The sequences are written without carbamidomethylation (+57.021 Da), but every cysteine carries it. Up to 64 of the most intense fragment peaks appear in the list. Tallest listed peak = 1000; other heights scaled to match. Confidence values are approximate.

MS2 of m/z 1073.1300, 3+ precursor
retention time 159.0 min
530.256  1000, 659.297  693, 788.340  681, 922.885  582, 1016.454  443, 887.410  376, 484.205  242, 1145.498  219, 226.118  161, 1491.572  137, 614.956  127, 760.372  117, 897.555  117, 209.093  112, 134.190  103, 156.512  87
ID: YQDEVFGGFVTEPQEESEEEVEEPEER isolated at M+1
ID confidence: 0.90
Mods: none | Molecular formula: C138H198N32O57 | Bond coverage: 7 of 26 | Protein: Ras GTPase-activating protein-binding protein 1 (G3BP1, Q13283) | Protein positions: 133-159
Annotation: 226.118 (internal PQ); 484.205 (internal EPQE); 530.256 (y4); 659.297 (y5); 788.340 (y6); 887.410 (y7); 922.885 (y15++); 1016.454 (y8); 1145.498 (y9)

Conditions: The sample was sourced from Homo sapiens. Conditions of this sample: material: cells. Digested with trypsin. MS/MS fragmentation: HCD.